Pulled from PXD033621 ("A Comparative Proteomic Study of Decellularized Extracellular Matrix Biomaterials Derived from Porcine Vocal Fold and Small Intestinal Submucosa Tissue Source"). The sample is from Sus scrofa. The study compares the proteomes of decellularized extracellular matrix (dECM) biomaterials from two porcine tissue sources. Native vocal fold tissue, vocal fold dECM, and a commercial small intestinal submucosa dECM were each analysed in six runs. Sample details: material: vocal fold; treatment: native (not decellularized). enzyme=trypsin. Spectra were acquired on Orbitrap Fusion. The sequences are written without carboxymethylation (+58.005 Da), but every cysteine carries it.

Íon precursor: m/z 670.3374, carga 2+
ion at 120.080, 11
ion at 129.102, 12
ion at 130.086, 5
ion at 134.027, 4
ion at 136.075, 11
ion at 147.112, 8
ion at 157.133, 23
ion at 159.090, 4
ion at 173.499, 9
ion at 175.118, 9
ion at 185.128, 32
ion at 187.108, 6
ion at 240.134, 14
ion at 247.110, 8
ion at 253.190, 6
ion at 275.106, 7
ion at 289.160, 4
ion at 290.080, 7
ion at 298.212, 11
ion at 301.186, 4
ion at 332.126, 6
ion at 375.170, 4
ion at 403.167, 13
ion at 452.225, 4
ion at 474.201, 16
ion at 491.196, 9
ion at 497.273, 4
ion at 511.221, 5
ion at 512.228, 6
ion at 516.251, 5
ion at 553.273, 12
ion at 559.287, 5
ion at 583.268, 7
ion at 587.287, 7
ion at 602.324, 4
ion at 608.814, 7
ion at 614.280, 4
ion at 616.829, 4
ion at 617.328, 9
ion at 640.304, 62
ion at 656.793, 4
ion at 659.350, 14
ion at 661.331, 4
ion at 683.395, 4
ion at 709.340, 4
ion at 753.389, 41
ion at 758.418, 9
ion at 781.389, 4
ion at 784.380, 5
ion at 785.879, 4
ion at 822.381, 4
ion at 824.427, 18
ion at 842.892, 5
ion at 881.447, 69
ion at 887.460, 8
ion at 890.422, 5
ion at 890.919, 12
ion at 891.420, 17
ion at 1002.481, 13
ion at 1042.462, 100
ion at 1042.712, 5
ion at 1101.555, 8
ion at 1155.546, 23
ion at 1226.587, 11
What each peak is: 175.118 is y1 +R | 289.160 is y2 +N | 452.225 is y3 +Y | 553.273 is y4 +T | 640.304 is y5 +S | 753.389 is y6 +I | 824.427 is y7 +A | 881.447 is y8 +G | 1042.462 is y9 +C | 1155.546 is y10 +I | 1226.587 is y11 +A | 185.128 is b2 +IA | 298.212 is b3 +I | 516.251 is b5 +CG | 587.287 is b6 +A | 157.133 is a2 | 559.287 is a6 | 661.331 is p-18^2+ | 247.110 is int. IC-28 | 275.106 is int. IC | 290.080 is int. CGA | 332.126 is int. ICG | 403.167 is int. AICG | 136.075 is immonium Y
Interpretation: IAICGAISTYNR
Probability correct: 0.99
Mods: only the fixed ones
Calculated mass: 1338.6602 Da
Backbone bonds with an ion: 11 of 11
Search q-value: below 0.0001
Source protein: Prostaglandin reductase 1 (PTGR1, Q29073)
Residues: 236-247
Taxon: Sus scrofa